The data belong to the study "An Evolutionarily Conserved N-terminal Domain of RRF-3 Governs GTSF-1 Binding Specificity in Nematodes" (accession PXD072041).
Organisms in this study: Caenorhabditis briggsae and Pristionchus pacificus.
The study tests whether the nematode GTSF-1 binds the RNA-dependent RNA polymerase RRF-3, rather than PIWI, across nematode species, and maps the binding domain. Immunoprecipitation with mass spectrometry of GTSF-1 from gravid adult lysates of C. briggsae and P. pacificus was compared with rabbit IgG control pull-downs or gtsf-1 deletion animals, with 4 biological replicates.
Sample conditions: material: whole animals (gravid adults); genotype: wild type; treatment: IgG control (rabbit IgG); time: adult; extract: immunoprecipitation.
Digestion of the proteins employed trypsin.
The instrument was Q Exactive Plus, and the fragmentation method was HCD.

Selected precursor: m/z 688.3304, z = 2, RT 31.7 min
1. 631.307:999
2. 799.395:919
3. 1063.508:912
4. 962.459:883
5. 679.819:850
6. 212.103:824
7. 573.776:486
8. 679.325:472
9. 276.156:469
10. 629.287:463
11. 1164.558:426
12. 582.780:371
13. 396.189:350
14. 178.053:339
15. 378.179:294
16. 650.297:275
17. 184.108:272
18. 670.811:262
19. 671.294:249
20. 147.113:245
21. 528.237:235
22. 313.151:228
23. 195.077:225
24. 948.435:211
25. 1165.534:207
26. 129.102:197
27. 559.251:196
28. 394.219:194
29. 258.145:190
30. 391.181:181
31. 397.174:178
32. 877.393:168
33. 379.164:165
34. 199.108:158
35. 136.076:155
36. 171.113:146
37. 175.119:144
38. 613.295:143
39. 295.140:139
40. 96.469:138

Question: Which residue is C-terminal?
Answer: Lysine, i.e. K.

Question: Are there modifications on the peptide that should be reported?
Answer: No, nothing to report.

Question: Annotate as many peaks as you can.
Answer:
y1 +K: 147.113
y2 +E: 276.156
y3 +D: 391.181
y4 +H: 528.237
y5 +T: 629.287
y7 +GI: 799.395
y8 +Y: 962.459
y9 +T: 1063.508
y10 +T: 1164.558
y10++: 582.780
y11++ +P: 631.307
b2 +NP: 212.103
b3 +T: 313.151
y1-H2O: 129.102
y2-H2O: 258.145
y10-H2O++: 573.776
b2-NH3: 195.077
b3-H2O: 295.140
b4-H2O: 396.189
b4-NH3: 397.174
b5-H2O: 559.251
a2: 184.108
prec-H2O++: 679.325
prec-NH3++: 679.819
internal GI: 171.113
internal PT: 199.108
Y immonium: 136.076

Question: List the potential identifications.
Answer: NPTTYGITHDEK (99%)

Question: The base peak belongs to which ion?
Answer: m/z 631.307 corresponds to y11++, i.e. the last 11 residues (PTTYGITHDEK), charge 2+.

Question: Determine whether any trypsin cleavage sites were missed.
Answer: No, none.